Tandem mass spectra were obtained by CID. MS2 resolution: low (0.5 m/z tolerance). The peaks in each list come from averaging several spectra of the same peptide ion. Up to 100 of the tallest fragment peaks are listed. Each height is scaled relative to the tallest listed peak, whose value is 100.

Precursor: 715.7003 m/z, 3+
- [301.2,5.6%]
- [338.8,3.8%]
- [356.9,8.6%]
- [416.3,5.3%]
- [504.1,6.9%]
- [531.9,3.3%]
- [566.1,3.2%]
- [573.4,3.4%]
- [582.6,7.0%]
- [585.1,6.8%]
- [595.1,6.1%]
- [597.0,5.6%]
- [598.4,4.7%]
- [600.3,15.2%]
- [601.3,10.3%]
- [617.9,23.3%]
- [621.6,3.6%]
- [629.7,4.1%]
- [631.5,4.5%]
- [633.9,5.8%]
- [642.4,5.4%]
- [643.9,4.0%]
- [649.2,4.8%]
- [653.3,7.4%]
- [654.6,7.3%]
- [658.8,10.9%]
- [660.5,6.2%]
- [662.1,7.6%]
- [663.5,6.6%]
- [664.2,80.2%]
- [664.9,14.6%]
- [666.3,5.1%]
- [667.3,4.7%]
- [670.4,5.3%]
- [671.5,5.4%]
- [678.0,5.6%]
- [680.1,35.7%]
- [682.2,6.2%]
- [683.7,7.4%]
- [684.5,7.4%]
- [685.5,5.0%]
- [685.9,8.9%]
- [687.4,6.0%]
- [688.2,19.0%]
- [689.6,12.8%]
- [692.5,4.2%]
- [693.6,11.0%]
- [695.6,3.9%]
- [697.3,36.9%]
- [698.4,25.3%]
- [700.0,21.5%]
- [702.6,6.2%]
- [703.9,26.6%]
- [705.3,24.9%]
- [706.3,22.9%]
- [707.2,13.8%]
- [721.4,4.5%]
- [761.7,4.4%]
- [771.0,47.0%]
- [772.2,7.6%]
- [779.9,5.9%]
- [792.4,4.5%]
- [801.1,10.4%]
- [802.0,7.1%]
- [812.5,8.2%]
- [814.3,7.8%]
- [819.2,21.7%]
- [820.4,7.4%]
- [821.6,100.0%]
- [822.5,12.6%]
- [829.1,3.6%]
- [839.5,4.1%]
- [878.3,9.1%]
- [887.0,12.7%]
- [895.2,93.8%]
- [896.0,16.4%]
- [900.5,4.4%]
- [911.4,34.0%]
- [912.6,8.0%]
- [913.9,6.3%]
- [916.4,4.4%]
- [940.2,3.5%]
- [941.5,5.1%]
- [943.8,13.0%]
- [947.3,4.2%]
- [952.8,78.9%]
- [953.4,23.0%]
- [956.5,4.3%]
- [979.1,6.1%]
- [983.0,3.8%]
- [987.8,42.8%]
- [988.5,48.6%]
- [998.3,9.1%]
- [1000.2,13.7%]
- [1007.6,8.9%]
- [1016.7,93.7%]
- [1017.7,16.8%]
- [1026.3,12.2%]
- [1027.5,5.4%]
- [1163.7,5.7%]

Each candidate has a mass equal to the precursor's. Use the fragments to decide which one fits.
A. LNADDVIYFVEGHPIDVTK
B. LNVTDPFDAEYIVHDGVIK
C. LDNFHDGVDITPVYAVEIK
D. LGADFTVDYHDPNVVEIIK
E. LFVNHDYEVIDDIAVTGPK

The answer is D. Matched ions (b and y): 4 for A, 6 for B, 6 for C, 26 for D and 5 for E.

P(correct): 99%
Peak identities: 821.6 y14++ | 895.2 y15++ | 1016.7 y18++ | 664.2 y11++ | 952.8 y16++ | 771.0 y13++ | 987.8 y17++ | 911.4 y8 | 617.9 b11++ | 819.2 b8 | 700.0 y6 | 1000.2 b18++ | 887.0 b16++ | 1026.3 y9 | 658.8 y17+++ | 801.1 b8-H2O | 356.9 b4 | 912.6 y8 isotope | 814.3 y7 | 504.1 b5 | 682.2 y6-H2O | 1027.5 y9 isotope